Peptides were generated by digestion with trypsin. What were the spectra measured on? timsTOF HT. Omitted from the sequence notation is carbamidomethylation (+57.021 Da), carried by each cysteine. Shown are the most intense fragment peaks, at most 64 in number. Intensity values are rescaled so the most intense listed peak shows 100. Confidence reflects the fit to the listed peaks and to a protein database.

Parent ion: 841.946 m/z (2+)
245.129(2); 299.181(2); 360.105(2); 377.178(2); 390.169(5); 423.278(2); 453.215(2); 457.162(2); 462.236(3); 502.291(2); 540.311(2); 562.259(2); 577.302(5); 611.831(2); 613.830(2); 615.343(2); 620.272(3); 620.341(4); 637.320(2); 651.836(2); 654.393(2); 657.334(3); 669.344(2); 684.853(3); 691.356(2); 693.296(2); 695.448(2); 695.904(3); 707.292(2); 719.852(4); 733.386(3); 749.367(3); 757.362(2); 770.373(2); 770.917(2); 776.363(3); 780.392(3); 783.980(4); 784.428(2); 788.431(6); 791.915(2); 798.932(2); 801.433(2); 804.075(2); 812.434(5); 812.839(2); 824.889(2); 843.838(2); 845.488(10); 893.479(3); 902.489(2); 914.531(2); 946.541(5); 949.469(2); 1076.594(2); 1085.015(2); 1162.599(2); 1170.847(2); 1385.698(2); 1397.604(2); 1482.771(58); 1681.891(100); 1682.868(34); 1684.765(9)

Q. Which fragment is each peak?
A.
620.341,y6
845.488,y8
946.541,y9
611.831,y11²⁺
1385.698,y12
1482.771,y13
733.386,b13²⁺
1076.594,y10-NH3
684.853,y12-NH3²⁺
390.169,int PYQ(deam)

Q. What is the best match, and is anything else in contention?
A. SLPYQ(deam)FTPKPTFGAK (fairly high)

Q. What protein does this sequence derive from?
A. DUF1343 domain-containing protein (D1631_07845, A0A3M7TJN6), residues 289 to 303; number of other genes with the same peptide: 1.

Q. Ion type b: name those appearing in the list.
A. b13.